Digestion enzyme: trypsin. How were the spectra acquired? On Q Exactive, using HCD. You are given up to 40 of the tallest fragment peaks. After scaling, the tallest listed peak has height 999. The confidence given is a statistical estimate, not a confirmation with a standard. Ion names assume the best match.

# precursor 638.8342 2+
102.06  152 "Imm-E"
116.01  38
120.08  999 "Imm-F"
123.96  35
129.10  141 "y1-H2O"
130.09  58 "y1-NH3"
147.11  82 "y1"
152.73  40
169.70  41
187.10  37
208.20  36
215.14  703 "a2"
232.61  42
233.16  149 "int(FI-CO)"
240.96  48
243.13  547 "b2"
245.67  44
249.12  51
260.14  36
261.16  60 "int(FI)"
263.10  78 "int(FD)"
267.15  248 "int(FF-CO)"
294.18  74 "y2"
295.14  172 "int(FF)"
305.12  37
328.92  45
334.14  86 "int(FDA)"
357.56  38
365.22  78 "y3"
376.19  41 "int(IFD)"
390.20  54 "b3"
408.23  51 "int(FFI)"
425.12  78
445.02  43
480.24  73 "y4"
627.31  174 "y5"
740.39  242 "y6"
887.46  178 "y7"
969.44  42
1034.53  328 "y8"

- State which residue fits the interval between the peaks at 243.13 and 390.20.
  Gap: 147.07 | Match: phenylalanine (F) | Residue mass: 147.07

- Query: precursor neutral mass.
  That works out to 1275.654 Da: (m/z − 1.00728) × 2.

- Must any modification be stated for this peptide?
  No.

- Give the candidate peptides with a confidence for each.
  1. LEFFIFDAFK (prob. 0.99)

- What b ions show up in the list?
  b2 and b3.